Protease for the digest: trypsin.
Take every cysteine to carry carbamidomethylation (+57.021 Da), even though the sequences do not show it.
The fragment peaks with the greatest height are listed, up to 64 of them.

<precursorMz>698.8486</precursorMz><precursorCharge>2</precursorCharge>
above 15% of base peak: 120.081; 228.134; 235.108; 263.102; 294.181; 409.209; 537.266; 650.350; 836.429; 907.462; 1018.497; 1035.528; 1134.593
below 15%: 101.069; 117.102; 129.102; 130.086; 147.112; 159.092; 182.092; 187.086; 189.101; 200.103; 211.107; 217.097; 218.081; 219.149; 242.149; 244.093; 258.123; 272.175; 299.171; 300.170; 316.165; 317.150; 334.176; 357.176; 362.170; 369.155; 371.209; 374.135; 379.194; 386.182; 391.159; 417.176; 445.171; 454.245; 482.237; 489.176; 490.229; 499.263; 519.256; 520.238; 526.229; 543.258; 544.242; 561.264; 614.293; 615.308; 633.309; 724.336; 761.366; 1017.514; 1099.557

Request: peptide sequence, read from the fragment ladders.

Neutral mass 1395.683 Da (precursor m/z 698.8486, 2+).

y ladder as read from the C-terminus, with water plus a proton (19.018) as the base:
y1 147.112: +128.094 = K
y2 294.181: +147.069 = F
y3 409.209: +115.028 = D
y4 537.266: +128.057 = Q
y5 650.350: +113.084 = L/I
y6 836.429: +186.079 = W
y7 907.462: +71.033 = A
y8 1035.528: +128.066 = Q
y9 1134.593: +99.065 = V
The whole peptide (MH+) lies 262.10 above the last y ion, matching possibly D + F, or M + M

b ladder, read from the N-terminal end, beginning with a proton (1.007):
b2 263.102: +262.095 = possibly D + F, or M + M
b3 362.170: +99.068 = V
b4 490.229: +128.059 = Q
b5 561.264: +71.035 = A

From these steps alone: (262.095 Da)VQAWLQDFK. L = Leu or Ile.

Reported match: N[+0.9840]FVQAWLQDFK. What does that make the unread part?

Gap 262.095 -> N[+0.9840]F (262.095)
Calculated mass 1395.682 Da; observed 1395.683 Da.

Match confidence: 98%
Fragment assignments:
| m/z | ion |
|---|---|
| 235.108 | a2 |
| 263.102 | b2 |
| 907.462 | y7 |
| 836.429 | y6 |
| 650.350 | y5 |
| 1018.497 | y8-NH3 |
| 1035.528 | y8 |
| 294.181 | y2 |
| 537.266 | y4 |
| 409.209 | y3 |
| 228.134 | internal VQ |
| 120.081 | immonium F |
| 1134.593 | y9 |
| 362.170 | b3 |
| 520.238 | y4-NH3 |
| 1017.514 | y8-H2O |
| 147.112 | y1 |
| 357.176 | internal LQD |
| 159.092 | immonium W |
| 299.171 | internal VQA |
| 543.258 | b5-H2O |
| 258.123 | internal AW |
| 561.264 | b5 |
| 386.182 | internal QAW |
| 519.256 | y4-H2O |
| 129.102 | y1-H2O |
| 200.103 | internal QA |
| 130.086 | y1-NH3 |
| 272.175 | internal WL-CO |
| 391.159 | internal QDF |
| 244.093 | internal QD |
| 334.176 | a3 |
| 300.170 | internal WL |
| 242.149 | internal LQ |
| 371.209 | internal AWL |
| 499.263 | internal QAWL |
| 490.229 | b4 |
| 544.242 | b5-NH3 |